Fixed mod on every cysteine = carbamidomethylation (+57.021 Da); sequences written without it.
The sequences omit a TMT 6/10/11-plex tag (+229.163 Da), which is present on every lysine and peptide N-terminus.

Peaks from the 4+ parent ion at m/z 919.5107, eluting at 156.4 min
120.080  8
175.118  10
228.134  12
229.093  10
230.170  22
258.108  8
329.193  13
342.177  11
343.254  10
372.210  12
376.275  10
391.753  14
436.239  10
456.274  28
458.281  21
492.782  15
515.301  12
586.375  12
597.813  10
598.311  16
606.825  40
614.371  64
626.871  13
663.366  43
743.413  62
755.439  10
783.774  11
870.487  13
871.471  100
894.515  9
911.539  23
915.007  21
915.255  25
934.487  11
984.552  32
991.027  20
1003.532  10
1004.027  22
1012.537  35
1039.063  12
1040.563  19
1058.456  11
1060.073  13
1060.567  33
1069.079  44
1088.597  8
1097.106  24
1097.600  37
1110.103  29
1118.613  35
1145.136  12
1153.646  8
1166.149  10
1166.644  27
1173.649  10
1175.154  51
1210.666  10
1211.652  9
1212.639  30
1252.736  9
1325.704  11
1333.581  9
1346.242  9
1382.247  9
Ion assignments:
y1+: 175.118
y3+: 329.193
y7++: 391.753
y8+: 911.539
y8++: 456.274
y11+: 1252.736
y11++: 626.871
y18++: 1012.537
y19++: 1069.079
y20++: 1118.613
y21++: 1175.154
y21+++: 783.774
b1+: 343.254
b2+: 458.281
b3+: 515.301
b4+: 614.371
b5+: 743.413
b6+: 871.471
b7+: 984.552
b9+: 1212.639
b20++: 1211.652
b23++: 1382.247
y8-NH3+: 894.515
y18-H2O++: 1003.532
y18-NH3++: 1004.027
y19-H2O++: 1060.073
y19-NH3++: 1060.567
y20-NH3++: 1110.103
y21-H2O++: 1166.149
y21-NH3++: 1166.644
b18-NH3++: 1097.106
b19-H2O++: 1145.136
a4+: 586.375
precursor-NH3++++: 915.007
internal-LN: 228.134
internal-NN: 229.093
internal-EQ: 258.108
internal-LNN: 342.177
tag ion: 230.170
precursor-NH3++++ M+1: 915.255
b18-NH3++ M+1: 1097.600
Leading candidate: IDGVEQLNNILVIGMTNRPDLIDEALLRPGR picked at isotope +1 90%
Formula: C157[13C]4H274N45[15N]O49S | Order not fixed by the main ion series: G14-D20, L21-D23, A25-R28, P29-G30

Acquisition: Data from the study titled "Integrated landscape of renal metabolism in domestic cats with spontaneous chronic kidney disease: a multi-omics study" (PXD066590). The sample was taken from Felis catus. Sample conditions: material: kidney cortex. Cleavage enzyme: trypsin. Instrument: Orbitrap Fusion Lumos.